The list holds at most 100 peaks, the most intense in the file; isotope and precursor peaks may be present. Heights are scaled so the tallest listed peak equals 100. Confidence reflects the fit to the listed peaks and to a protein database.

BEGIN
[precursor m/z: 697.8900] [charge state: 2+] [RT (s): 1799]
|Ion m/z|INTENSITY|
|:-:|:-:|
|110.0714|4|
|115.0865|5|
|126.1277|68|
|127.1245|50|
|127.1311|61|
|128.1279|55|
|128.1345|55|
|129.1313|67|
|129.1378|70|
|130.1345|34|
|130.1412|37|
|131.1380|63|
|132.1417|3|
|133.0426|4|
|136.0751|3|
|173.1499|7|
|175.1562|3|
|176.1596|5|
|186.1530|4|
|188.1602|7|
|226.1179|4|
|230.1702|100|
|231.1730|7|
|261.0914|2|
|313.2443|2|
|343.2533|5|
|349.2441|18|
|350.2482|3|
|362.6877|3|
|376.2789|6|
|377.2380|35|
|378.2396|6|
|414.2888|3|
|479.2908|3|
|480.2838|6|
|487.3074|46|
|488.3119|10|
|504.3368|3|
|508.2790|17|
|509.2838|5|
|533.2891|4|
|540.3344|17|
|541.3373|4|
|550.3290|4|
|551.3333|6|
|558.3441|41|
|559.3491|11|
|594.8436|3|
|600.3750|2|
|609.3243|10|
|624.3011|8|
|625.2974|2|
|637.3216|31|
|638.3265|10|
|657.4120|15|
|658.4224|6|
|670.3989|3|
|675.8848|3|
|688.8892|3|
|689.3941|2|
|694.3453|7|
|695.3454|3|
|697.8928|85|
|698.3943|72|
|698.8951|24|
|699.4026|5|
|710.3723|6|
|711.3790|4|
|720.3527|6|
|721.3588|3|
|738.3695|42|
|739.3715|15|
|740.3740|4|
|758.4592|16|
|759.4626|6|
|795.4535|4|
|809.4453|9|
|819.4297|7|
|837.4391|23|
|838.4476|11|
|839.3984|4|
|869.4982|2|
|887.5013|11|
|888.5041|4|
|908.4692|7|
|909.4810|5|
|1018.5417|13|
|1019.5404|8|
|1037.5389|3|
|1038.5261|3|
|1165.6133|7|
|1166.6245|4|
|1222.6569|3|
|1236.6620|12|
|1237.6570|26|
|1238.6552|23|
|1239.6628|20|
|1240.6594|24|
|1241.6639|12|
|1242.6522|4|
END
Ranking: {"[TMT6plex]-FMETVAE[Dehydrated]K[TMT6plex]": 0.90}
Mods: a TMT 6/10/11-plex tag on the N-terminus, dehydration on E7 and a TMT 6/10/11-plex tag on K8 | Bonds covered: 7 of 7 | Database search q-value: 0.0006 | Source protein: Clusterin (CLU, P10909) | Taxon: Homo sapiens | Precursor neutral mass: 1393.765 Da
Ion assignments: y_1 376.2789, y_2 487.3074, y_3 558.3441, y_4 657.4120, y_5 758.4592, y_6 887.5013, y_7 1018.5417, b_1 377.2380, b_2 508.2790, b_3 637.3216, b_4 738.3695, b_5 837.4391, b_6 908.4692, y_3-H2O 540.3344, y_6-H2O 869.4982, b_4-H2O 720.3527, b_5-H2O 819.4297, a_1 349.2441, a_2 480.2838, a_3 609.3243, a_4 710.3723, a_5 809.4453, p-H2O²⁺ 688.8892, p²⁺ 697.8928, internal-ME 261.0914, tag ion 230.1702, reporter ion 126.1277, reporter ion 127.1245, reporter ion 127.1311, reporter ion 128.1279, reporter ion 128.1345, reporter ion 129.1313, reporter ion 129.1378, reporter ion 130.1345, reporter ion 130.1412, reporter ion 131.1380, reporter ion 13C 132.1417, tag ion 13C 231.1730, a_1 13C 350.2482, b_1 13C 378.2396, y_2 13C 488.3119, b_2 13C 509.2838, y_3-H2O 13C 541.3373, y_3 13C 559.3491, b_3 13C 638.3265, p-H2O²⁺ 13C 689.3941, p²⁺ 13C 698.3943, p²⁺ 13C2 698.8951, p²⁺ 13C3 699.4026, a_4 13C 711.3790, b_4-H2O 13C 721.3588, b_4 13C 739.3715, b_4 13C2 740.3740, y_5 13C 759.4626, b_5 13C 838.4476, y_6 13C 888.5041, y_7 13C 1019.5404

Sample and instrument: The sample under study is from Homo sapiens. The sample: material: vitreous humor. Protease for the digest: trypsin. Fragmentation: HCD; instrument: Orbitrap Exploris 480.